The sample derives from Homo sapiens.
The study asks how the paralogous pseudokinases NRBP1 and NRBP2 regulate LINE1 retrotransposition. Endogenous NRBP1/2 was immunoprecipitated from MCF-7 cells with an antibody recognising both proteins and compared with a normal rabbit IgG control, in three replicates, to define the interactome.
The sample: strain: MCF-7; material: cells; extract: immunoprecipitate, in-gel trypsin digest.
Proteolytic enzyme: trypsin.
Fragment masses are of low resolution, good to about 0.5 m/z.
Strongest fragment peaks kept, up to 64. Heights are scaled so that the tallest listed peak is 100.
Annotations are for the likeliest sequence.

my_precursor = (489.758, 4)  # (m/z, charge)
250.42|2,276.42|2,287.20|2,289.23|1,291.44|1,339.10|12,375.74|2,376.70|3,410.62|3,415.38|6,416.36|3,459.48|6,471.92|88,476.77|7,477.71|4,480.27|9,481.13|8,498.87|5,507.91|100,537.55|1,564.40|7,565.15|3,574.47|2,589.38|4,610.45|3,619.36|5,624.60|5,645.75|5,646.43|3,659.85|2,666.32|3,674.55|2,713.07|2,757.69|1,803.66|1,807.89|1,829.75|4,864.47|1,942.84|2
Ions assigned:
459.48: y9 2+
507.91: y10 2+ +P
339.10: y10 3+
829.75: b7
942.84: b8 +L
471.92: b8 2+
Candidate: RPPSDLYLPPPDHGAPAR - 90%
Mods: none | Elemental formula: C88H134N26O25 | Monoisotopic mass: 1955.0013 Da | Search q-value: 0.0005 | Neutral mass: 1955.003 Da